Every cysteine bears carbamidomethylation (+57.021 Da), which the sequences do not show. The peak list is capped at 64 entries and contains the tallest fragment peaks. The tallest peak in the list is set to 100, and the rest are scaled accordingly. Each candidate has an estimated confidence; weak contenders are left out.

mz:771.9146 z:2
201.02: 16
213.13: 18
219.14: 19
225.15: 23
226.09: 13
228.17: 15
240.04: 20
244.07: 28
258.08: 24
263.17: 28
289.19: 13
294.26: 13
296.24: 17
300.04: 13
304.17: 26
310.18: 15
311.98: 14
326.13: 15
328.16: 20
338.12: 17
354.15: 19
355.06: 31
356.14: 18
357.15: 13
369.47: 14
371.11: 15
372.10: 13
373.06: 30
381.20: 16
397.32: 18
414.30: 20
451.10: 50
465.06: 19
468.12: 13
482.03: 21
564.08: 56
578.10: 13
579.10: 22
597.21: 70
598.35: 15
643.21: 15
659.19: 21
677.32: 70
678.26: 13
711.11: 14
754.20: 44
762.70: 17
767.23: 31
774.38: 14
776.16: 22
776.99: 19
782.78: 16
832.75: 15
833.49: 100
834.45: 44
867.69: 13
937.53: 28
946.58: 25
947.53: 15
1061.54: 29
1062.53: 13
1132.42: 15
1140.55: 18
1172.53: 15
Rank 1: (pyro)-QLEQDLGVLLFER (confidence 99%)
PTMs: cyclisation to pyroglutamate on the N-terminus
Calculated mass: 1541.8090 Da
Precursor error: +3.7 ppm
Backbone bonds with an ion: 10 of 12
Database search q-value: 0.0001
Source protein: HTH-type transcriptional regulator YtlI (ytlI, O35038)
Location: 38-50
Taxon: Bacillus subtilis
Residues the ladder does not order: Q1-L2, E12-R13
Ion assignments: 304.17 y(2), 451.10 y(3), 564.08 y(4), 677.32 y(5), 833.49 y(7), 946.58 y(8), 1061.54 y(9), 225.15 b(2), 354.15 b(3), 482.03 b(4), 597.21 b(5), 767.23 b(7), 1172.53 y(10)-NH3, 465.06 b(4)-NH3, 579.10 b(5)-H2O, 326.13 a(3), 762.70 precursor-H2O++, 598.35 b(5) M+1, 678.26 y(5) M+1, 834.45 y(7) M+1, 947.53 y(8) M+1, 1062.53 y(9) M+1

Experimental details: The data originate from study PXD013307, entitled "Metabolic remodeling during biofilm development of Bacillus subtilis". Sample organism: Bacillus subtilis subsp. subtilis NCIB 3610 = ATCC 6051 = DSM 10. Sample conditions: strain: NCIB 3610; material: pellicle biofilm cells; time: 32 h. enzyme=trypsin. Spectra were acquired by HCD fragmentation. The fragment scans are low resolution (about ±0.5 m/z).